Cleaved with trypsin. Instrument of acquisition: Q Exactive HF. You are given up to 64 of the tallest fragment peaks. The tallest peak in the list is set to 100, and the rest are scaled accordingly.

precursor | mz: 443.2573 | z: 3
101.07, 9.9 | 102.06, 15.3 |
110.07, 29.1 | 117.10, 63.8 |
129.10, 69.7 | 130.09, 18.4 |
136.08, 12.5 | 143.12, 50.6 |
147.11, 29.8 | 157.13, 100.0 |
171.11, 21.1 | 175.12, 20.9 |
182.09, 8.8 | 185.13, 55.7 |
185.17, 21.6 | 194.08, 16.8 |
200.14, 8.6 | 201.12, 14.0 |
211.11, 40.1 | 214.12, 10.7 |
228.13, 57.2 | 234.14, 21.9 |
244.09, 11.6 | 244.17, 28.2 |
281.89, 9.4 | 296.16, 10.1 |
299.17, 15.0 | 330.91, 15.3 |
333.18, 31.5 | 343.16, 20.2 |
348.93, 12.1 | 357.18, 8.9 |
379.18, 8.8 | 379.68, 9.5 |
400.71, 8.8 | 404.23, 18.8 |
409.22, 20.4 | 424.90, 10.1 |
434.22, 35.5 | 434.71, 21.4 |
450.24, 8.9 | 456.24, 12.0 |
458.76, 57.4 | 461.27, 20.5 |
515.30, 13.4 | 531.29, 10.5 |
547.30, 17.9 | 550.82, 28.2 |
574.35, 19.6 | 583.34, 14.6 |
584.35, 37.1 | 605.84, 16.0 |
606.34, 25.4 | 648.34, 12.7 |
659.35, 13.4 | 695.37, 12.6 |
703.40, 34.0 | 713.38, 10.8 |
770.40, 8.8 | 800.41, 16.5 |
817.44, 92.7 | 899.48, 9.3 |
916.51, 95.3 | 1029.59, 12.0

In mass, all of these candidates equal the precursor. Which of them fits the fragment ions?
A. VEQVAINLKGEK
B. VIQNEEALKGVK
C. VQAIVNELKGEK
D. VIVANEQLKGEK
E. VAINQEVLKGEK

Selected: C, VQAIVNELKGEK. In terms of matched b and y ions, the counts are 6 for A, 1 for B, 14 for C, 4 for D and 5 for E.

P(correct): 0.99
Marked peaks:
internal AI-CO: 157.13
y8+: 916.51
y7+: 817.44
y1-H2O+: 129.10
y8++: 458.76
b2+: 228.13
internal AI: 185.13
b2-NH3+: 211.11
y6+: 703.40
y3+: 333.18
y1+: 147.11
y10++: 550.82
y11-NH3++: 606.34
y4+: 461.27
y7++: 409.22
internal VNE: 343.16
y5+: 574.35
y1-NH3+: 130.09
y7-NH3+: 800.41
y11-H2O++: 605.84
imm E: 102.06
b3+: 299.17
y9++: 515.30
internal IVNE: 456.24
y9+: 1029.59
internal NE: 244.09
internal VN: 214.12
imm Q: 101.07
y8-NH3+: 899.48
y8-NH3++: 450.24
internal NEL: 357.18
y7-NH3++: 400.71
a2+: 200.14